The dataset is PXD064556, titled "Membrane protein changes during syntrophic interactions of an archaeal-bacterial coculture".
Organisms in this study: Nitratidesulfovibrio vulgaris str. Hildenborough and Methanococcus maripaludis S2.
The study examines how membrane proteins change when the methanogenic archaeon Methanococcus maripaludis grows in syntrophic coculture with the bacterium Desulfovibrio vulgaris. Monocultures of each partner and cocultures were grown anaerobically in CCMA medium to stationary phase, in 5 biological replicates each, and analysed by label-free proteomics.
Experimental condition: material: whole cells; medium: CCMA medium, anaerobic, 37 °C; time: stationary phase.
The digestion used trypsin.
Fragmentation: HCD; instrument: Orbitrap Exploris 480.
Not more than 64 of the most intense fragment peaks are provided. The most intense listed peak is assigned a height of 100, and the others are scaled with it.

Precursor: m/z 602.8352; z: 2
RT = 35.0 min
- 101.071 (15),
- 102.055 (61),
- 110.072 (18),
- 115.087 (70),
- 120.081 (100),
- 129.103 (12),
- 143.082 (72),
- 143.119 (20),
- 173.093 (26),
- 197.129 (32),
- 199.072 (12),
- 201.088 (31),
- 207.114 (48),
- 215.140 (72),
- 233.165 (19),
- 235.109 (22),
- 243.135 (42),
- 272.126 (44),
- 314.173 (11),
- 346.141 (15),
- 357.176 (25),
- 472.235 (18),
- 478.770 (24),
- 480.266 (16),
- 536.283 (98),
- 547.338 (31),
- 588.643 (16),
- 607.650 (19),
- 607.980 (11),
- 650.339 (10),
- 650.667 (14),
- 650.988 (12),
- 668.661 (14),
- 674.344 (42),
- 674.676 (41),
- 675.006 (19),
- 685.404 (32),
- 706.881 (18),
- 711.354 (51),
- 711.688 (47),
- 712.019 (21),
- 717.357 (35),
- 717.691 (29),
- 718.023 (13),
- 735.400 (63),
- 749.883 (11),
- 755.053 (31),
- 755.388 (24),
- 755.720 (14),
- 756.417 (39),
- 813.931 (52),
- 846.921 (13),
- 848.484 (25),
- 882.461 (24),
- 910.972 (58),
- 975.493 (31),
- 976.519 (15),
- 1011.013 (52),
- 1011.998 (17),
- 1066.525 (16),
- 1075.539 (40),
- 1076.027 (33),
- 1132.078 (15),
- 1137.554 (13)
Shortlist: {"LDQLGMPFRK": 0.50, "something unlisted": 0.50}
Measured neutral mass: 1203.656 Da
Matched peaks: 120.081 -> immonium F, 735.400 -> y6, 547.338 -> y4, 357.176 -> b3, 848.484 -> y7, 755.388 -> b7, 480.266 -> y8-NH3++, 101.071 -> immonium Q, 129.103 -> y1-H2O